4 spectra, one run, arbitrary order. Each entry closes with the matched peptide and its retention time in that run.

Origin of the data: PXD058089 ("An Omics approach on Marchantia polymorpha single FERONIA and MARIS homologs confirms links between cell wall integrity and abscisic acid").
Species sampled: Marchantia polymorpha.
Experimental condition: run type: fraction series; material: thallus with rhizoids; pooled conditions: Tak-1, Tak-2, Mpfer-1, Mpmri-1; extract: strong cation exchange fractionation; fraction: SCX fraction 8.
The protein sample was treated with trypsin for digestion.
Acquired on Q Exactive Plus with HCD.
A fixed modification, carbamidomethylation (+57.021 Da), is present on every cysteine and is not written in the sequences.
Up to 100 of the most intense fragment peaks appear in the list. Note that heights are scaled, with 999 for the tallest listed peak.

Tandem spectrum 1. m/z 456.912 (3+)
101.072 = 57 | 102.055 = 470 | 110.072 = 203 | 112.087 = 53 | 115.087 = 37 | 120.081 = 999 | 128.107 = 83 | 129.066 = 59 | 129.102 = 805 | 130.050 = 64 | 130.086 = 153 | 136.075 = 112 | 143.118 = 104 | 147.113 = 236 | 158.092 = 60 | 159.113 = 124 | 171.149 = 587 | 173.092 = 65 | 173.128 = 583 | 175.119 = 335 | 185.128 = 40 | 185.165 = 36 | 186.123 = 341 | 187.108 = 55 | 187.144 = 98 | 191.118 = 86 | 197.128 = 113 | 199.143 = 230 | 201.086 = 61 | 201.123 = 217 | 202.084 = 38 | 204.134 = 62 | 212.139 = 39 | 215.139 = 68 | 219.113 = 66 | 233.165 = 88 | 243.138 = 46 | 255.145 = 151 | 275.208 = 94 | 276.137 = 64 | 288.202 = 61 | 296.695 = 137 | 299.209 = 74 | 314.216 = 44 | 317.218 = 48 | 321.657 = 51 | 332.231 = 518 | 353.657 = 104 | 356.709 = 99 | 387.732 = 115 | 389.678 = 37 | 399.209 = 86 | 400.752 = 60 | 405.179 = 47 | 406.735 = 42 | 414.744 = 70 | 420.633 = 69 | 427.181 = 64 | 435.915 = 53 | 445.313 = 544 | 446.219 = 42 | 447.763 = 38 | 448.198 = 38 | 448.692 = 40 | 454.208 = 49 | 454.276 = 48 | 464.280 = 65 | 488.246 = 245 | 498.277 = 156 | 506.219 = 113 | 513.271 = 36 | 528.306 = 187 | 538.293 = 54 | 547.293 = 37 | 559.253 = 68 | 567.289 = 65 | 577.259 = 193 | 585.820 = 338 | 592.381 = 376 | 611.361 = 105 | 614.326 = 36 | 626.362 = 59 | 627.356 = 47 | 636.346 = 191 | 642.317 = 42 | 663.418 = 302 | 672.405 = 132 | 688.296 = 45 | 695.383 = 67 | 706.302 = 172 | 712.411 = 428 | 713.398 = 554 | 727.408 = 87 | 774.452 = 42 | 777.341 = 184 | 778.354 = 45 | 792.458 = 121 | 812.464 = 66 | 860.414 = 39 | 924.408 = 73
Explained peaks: y1 +K (147.113), y2 +K (275.208), y3 +G (332.231), y4 +L (445.313), y5 +F (592.381), y5^2+ (296.695), y6 +A (663.418), y7 +E (792.458), y10^2+ +ETA (547.293), b2 +M[+15.9949]K (276.137), b3 +E (405.179), b4 +T (506.219), b5 +A (577.259), b6 +E (706.302), b6^2+ (353.657), b7 +A (777.341), b8 +F (924.408), y1-H2O (129.102), y1-NH3 (130.086), y3-H2O (314.216), y7-H2O (774.452), y7-H2O^2+ (387.732), y10-H2O^2+ (538.293), b2-CH4SO (212.139), b5-H2O (559.253), b6-H2O (688.296), b8-CH4SO (860.414), internal LGK (299.209), Imm-E (102.055), Imm-F (120.081)
First choice: M[+15.9949]KETAEAFLGKK
ID confidence: 0.99
RT (min): 31.6

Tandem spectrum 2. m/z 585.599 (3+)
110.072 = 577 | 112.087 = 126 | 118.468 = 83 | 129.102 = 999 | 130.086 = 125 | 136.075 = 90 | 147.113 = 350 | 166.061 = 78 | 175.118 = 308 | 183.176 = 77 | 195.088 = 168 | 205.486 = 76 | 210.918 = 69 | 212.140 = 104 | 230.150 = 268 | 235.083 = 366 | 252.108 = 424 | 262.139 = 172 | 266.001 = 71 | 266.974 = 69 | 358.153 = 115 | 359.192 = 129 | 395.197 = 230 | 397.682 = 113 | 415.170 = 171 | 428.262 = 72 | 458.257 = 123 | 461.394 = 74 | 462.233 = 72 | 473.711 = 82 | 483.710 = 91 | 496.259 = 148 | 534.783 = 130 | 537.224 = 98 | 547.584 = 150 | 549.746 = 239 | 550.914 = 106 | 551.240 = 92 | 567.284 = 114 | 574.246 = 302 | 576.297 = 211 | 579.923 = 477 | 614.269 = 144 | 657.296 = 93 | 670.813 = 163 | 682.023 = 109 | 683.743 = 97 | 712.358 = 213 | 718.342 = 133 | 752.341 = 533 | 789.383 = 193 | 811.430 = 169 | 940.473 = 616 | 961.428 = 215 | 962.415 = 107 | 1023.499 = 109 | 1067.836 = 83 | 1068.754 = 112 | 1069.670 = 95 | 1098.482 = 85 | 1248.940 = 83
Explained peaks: y1 +K (147.113), y2 +D (262.139), y6 (718.342), y7 +A (789.383), y7^2+ (395.197), y9 +GD (961.428), y10 +H (1098.482), y10^2+ (549.746), y11^2+ +E (614.269), y12^2+ +I (670.813), y13^2+ +Y (752.341), y14^3+ +H (547.584), b2 +NH (252.108), b3 +Y (415.170), b5 +IE (657.296), b6^2+ +H (397.682), b8^2+ +GD (483.710), y1-H2O (129.102), y1-NH3 (130.086), b2-NH3 (235.083), prec-NH3^3+ (579.923), internal HG (195.088), Imm-H (110.072), Imm-R-NH3 (112.087), Imm-Y (136.075)
First choice: NHYIEHGDAGNREDK
ID confidence: 0.99
RT (min): 9.7

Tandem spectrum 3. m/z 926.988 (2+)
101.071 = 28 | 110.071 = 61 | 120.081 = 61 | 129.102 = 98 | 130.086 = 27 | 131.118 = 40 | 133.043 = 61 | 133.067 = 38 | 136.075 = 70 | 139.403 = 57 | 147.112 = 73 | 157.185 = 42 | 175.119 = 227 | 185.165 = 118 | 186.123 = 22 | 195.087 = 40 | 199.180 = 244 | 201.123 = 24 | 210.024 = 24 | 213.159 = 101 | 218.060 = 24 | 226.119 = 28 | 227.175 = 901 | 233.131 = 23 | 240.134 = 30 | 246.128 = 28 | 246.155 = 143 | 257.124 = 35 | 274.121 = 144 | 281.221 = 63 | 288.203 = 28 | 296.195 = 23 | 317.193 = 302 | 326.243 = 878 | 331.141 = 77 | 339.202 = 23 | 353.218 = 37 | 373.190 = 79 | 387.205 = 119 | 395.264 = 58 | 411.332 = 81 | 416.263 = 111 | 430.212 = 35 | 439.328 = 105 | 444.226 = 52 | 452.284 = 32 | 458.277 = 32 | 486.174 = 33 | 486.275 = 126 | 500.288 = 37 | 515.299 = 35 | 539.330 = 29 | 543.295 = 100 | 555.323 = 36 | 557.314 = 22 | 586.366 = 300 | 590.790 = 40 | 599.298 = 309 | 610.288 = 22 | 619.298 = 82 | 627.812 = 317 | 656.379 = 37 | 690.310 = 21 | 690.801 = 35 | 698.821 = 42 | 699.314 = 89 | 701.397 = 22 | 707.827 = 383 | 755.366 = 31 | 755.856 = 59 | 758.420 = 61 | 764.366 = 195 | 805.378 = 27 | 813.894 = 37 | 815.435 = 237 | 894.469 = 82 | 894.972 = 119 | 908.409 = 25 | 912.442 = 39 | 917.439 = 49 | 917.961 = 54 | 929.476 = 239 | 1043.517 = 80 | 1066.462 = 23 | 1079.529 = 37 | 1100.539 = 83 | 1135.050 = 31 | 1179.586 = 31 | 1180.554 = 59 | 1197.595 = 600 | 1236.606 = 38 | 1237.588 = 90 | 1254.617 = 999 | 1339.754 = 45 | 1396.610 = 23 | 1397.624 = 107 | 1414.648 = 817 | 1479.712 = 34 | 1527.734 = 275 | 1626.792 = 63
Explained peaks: y1 +R (175.119), y2 +A (246.155), y3 +A (317.193), y4 +V (416.263), y6 +GL (586.366), y7 +D (701.397), y8 +G (758.420), y9 +G (815.435), y10 +N (929.476), y11 +N (1043.517), y12 +G (1100.539), y13 +P (1197.595), y13^2+ (599.298), y14 +G (1254.617), y14^2+ (627.812), y15 +C (1414.648), y15^2+ (707.827), y16 +I (1527.734), y16^2+ (764.366), y17 +V (1626.792), b2 +IL (227.175), b3 +V (326.243), b4 +I (439.328), b6 +CG (656.379), y13-H2O (1179.586), y13-NH3^2+ (590.790), y14-H2O (1236.606), y14-NH3 (1237.588), y14-NH3^2+ (619.298), y15-NH3 (1397.624), y15-H2O^2+ (698.821), y15-NH3^2+ (699.314), y16-H2O^2+ (755.366), y16-NH3^2+ (755.856), a2 (199.180), a4 (411.332), internal LV-CO (185.165), internal LV (213.159), internal CG (218.060), internal IC-CO (246.128), internal IC (274.121), internal ICG (331.141), internal VIC (373.190), internal VICG (430.212), internal LVIC (486.275), Imm-C(cam) (133.043)
First choice: ILVICGPGNNGGDGLVAAR
ID confidence: 0.99
RT (min): 77.9

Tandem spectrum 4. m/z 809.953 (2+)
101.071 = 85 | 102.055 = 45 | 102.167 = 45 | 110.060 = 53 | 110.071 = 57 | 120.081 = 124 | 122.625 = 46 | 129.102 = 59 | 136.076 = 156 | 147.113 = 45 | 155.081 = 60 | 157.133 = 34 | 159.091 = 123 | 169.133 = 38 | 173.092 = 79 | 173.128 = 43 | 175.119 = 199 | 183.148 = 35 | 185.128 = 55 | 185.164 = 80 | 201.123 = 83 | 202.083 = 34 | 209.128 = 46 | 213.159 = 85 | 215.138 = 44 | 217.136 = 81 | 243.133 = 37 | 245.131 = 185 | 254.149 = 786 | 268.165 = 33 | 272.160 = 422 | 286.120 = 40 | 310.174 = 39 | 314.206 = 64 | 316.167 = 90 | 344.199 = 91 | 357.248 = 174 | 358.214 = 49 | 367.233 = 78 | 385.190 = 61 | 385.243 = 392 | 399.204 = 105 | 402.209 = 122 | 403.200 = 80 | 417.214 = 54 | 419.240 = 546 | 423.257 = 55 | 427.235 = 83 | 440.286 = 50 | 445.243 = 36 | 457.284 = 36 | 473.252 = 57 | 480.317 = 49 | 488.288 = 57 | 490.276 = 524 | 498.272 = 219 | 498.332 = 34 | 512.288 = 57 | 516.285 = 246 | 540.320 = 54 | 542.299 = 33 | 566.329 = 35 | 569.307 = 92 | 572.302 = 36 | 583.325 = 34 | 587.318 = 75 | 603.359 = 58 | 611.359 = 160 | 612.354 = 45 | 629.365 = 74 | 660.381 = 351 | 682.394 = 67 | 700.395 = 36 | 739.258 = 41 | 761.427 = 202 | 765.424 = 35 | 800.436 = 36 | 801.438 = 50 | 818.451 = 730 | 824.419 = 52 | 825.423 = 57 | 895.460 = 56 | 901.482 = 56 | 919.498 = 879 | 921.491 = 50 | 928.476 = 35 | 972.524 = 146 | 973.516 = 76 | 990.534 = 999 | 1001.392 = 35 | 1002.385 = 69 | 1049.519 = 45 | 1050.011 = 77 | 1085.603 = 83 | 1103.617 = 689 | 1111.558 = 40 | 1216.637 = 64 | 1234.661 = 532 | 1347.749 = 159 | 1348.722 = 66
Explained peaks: y1 +R (175.119), y3 +PF (419.240), y4 +A (490.276), y5 +I (603.359), y6 +G (660.381), y7 +T (761.427), y8 +G (818.451), y9 +T (919.498), y10 +A (990.534), y11 +L (1103.617), y12 +M (1234.661), y13 +I (1347.749), b2 +AT (173.092), b3 +V (272.160), b4 +I (385.243), b5 +M (516.285), b6 +L (629.365), y3-NH3 (402.209), y4-NH3 (473.252), y8-H2O (800.436), y9-H2O (901.482), y10-H2O (972.524), y10-NH3 (973.516), y11-H2O (1085.603), y12-H2O (1216.637), y15-H2O^2+ (765.424), b2-H2O (155.081), b3-H2O (254.149), b4-H2O (367.233), b5-H2O (498.272), b6-H2O (611.359), b7-H2O (682.394), a4 (357.248), a5 (488.288), internal LA-CO (157.133), internal TV-CO (173.128), internal LA (185.128), internal VI-CO (185.164), internal TV (201.123), internal VI (213.159), internal IM-CO (217.136), internal IM (245.131), internal TVI (314.206), internal MLA (316.167), internal VIM (344.199), internal IML (358.214), internal MLAT (417.214), internal TVIM (445.243), internal VIML (457.284), Imm-F (120.081)
First choice: ATVIMLATGTGIAPFR
ID confidence: 0.99
RT (min): 88.3